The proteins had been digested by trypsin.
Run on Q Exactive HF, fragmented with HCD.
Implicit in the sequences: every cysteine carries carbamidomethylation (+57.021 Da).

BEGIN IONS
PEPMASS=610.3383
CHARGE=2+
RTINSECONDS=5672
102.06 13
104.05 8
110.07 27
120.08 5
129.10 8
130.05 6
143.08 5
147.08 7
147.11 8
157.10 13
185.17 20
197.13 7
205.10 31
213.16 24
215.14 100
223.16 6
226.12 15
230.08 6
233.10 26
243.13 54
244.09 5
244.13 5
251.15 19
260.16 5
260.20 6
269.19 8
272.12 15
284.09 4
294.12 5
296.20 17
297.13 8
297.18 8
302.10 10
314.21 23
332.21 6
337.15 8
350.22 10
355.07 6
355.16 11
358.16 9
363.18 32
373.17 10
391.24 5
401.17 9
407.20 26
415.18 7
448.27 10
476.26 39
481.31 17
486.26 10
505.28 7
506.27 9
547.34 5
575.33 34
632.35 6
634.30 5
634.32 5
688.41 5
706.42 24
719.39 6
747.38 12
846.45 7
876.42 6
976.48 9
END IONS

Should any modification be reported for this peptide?
No, none to report.

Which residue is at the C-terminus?
It is leucine or isoleucine (L/I).

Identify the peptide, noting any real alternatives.
IEDGVPQHLVL (0.99)

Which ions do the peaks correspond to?
481.31 → y4
706.42 → y6 +PQ
243.13 → b2 +IE
358.16 → b3 +D
415.18 → b4 +G
876.42 → b8
213.16 → y2-H2O
486.26 → b9-H2O^2
215.14 → a2
272.12 → internal DGV
284.09 → internal EDG-H2O
302.10 → internal EDG
350.22 → internal HLV
363.18 → internal PQH
401.17 → internal EDGV
476.26 → internal PQHL
575.33 → internal PQHLV
102.06 → imm(E)
110.07 → imm(H)

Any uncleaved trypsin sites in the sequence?
Missed cleavages: none.

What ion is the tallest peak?
m/z 215.14: a2, the first 2 residues (IE), charge 1+, minus CO.

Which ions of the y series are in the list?
y4 and y6.